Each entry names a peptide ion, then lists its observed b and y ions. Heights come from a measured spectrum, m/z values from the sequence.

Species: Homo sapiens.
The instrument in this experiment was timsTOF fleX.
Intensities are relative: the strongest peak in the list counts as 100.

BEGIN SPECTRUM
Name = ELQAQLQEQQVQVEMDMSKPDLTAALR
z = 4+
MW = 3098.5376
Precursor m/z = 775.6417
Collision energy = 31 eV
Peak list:
m/z 371.19: 28 "b3"
m/z 428.75: 29 "y8++"
m/z 442.23: 25 "b4"
m/z 492.80: 29 "y9++"
m/z 531.32: 35 "y5"
m/z 536.31: 20 "y10++"
m/z 570.29: 56 "b5"
m/z 601.83: 27 "y11++"
m/z 644.41: 22 "y6"
m/z 659.35: 60 "y12++"
m/z 683.37: 37 "b6"
m/z 724.87: 29 "y13++"
m/z 789.39: 62 "y14++"
m/z 811.43: 20 "b7"
m/z 838.92: 71 "y15++"
m/z 856.49: 38 "y8"
m/z 902.95: 100 "y16++"
m/z 940.47: 35 "b8"
m/z 952.48: 47 "y17++"
m/z 984.58: 21 "y9"
m/z 1016.51: 31 "y18++"
m/z 1068.53: 11 "b9"
m/z 1080.54: 21 "y19++"
m/z 1145.06: 35 "y20++"
m/z 1196.59: 29 "b10"
m/z 1209.09: 18 "y21++"
m/z 1228.58: 9 "b21++"
m/z 1295.66: 21 "b11"
m/z 1522.79: 11 "b13"
END SPECTRUM

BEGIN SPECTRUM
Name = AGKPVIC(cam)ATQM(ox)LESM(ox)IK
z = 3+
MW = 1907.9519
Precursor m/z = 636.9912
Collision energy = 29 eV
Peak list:
m/z 407.23: 40 "y3"
m/z 453.28: 49 "b5"
m/z 494.26: 26 "y4"
m/z 556.77: 93 "y9++"
m/z 566.37: 43 "b6"
m/z 587.29: 75 "b11++"
m/z 592.29: 85 "y10++"
m/z 623.31: 61 "y5"
m/z 672.30: 79 "y11++"
m/z 708.35: 71 "b13++"
m/z 726.40: 37 "b7"
m/z 736.39: 100 "y6"
m/z 797.43: 64 "b8"
m/z 826.91: 49 "y14++"
m/z 883.43: 35 "y7"
m/z 898.48: 81 "b9"
m/z 919.46: 56 "y16++"
m/z 1011.48: 30 "y8"
m/z 1026.54: 58 "b10"
m/z 1173.58: 30 "b11"
END SPECTRUM

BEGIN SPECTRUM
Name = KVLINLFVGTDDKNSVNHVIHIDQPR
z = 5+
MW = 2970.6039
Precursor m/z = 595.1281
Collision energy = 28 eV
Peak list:
m/z 341.24: 21 "b6++"
m/z 439.75: 43 "y7++"
m/z 515.26: 48 "y4"
m/z 557.81: 75 "y9++"
m/z 568.38: 17 "b5"
m/z 614.83: 48 "y10++"
m/z 628.34: 34 "y5"
m/z 681.47: 75 "b6"
m/z 707.88: 61 "y12++"
m/z 764.90: 47 "y13++"
m/z 765.40: 100 "y6"
m/z 779.44: 31 "b14++"
m/z 828.53: 69 "b7"
m/z 828.95: 59 "y14++"
m/z 878.48: 34 "y7"
m/z 886.46: 67 "y15++"
m/z 943.98: 8 "y16++"
m/z 977.55: 16 "y8"
m/z 1023.01: 58 "y18++"
m/z 1114.61: 38 "y9"
END SPECTRUM

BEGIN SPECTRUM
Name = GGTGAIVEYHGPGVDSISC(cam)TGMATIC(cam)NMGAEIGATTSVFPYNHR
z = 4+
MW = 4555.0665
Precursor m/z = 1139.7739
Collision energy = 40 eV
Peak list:
m/z 457.24: 78 "b6"
m/z 556.31: 51 "b7"
m/z 648.32: 86 "b14++"
m/z 675.33: 100 "y12++"
m/z 685.35: 74 "b8"
m/z 686.34: 70 "y5"
m/z 749.35: 90 "b16++"
m/z 805.89: 80 "b17++"
m/z 833.41: 50 "y6"
m/z 848.41: 48 "b9"
m/z 929.43: 75 "b19++"
m/z 932.47: 37 "y7"
m/z 979.95: 52 "b20++"
m/z 982.97: 63 "y18++"
m/z 985.47: 41 "b10"
m/z 1062.98: 74 "y19++"
m/z 1073.98: 78 "b22++"
m/z 1109.50: 68 "b23++"
m/z 1119.53: 51 "y20++"
m/z 1120.55: 56 "y9"
m/z 1160.02: 44 "b24++"
m/z 1170.05: 46 "y21++"
m/z 1205.57: 19 "y22++"
m/z 1216.56: 61 "b25++"
m/z 1296.58: 9 "b26++"
m/z 1350.12: 57 "y25++"
END SPECTRUM

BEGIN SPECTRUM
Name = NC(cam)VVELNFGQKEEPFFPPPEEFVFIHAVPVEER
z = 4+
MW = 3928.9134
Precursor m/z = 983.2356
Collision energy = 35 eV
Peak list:
m/z 374.15: 32 "b3"
m/z 473.22: 65 "b4"
m/z 602.26: 34 "b5"
m/z 709.84: 100 "b12++"
m/z 715.34: 60 "b6"
m/z 728.39: 42 "y6"
m/z 774.36: 56 "b13++"
m/z 822.89: 56 "b14++"
m/z 896.42: 82 "b15++"
m/z 899.46: 62 "y15++"
m/z 936.49: 39 "y8"
m/z 947.99: 71 "y16++"
m/z 969.96: 69 "b16++"
m/z 976.46: 11 "b8"
m/z 996.51: 71 "y17++"
m/z 1018.48: 56 "b17++"
m/z 1192.11: 60 "y20++"
m/z 1547.72: 21 "b13"
END SPECTRUM